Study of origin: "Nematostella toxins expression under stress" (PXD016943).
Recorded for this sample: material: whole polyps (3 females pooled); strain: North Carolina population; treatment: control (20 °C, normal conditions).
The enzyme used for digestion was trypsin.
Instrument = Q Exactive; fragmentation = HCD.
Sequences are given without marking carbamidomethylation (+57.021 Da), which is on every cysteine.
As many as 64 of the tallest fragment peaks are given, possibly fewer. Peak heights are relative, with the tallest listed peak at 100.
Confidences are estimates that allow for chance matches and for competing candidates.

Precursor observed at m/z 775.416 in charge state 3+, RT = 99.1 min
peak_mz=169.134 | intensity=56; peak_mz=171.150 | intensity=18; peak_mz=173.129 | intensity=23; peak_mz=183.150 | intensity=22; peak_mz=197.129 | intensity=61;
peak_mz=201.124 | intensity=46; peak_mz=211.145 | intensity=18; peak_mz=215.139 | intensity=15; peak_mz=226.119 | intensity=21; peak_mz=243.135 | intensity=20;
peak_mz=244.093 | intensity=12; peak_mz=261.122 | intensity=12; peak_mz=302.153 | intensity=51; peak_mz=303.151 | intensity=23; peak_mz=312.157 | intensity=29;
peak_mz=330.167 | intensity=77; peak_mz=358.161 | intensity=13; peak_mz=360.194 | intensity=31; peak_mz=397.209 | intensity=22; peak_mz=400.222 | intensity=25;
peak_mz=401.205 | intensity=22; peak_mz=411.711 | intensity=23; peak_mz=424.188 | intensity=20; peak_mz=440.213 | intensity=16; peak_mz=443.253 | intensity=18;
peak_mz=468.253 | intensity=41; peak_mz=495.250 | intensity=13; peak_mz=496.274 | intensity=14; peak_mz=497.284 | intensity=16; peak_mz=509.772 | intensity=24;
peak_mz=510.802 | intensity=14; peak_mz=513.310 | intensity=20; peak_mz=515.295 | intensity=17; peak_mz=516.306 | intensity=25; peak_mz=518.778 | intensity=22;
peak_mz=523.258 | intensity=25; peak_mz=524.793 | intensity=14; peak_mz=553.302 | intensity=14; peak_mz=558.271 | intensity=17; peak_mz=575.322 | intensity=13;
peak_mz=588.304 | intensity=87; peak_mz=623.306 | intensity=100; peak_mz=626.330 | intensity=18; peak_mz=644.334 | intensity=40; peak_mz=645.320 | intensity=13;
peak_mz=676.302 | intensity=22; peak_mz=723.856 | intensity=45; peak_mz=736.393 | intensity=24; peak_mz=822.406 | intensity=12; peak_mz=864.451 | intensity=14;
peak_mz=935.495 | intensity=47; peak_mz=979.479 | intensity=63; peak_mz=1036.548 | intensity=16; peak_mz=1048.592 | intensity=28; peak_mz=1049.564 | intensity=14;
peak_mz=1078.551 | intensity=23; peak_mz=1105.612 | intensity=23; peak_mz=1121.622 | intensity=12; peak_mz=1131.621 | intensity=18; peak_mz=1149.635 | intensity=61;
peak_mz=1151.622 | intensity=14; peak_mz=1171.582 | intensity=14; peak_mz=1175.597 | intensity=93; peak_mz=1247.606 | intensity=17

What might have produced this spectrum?
LPQIRDPDLTPVDQLPESYK
Est. probability: 99%

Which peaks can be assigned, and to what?
169.134 is int(PV-CO), 183.150 is a2, 197.129 is int(PV), 211.145 is b2, 215.139 is int(LT), 226.119 is int(PQ), 244.093 is int(DQ), 303.151 is y5-H2O(2+), 312.157 is y5(2+), 330.167 is int(DLT), 397.209 is y3, 440.213 is int(PVDQ), 468.253 is b8(2+), 524.793 is b9(2+), 553.302 is int(PVDQL), 575.322 is b10(2+), 588.304 is y10(2+), 623.306 is y5, 736.393 is y6, 864.451 is y7, 935.495 is b8, 979.479 is y8, 1048.592 is b9, 1078.551 is y9, 1131.621 is b10-H2O, 1149.635 is b10, 1175.597 is y10

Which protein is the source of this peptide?
Dihydropyrimidine dehydrogenase [NADP(+)] (NEMVEDRAFT_v1g190441, A7SJG5), residues 167 to 186.

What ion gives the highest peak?
Identity of m/z 623.306: y5 - the last 5 residues (PESYK), charge 1+.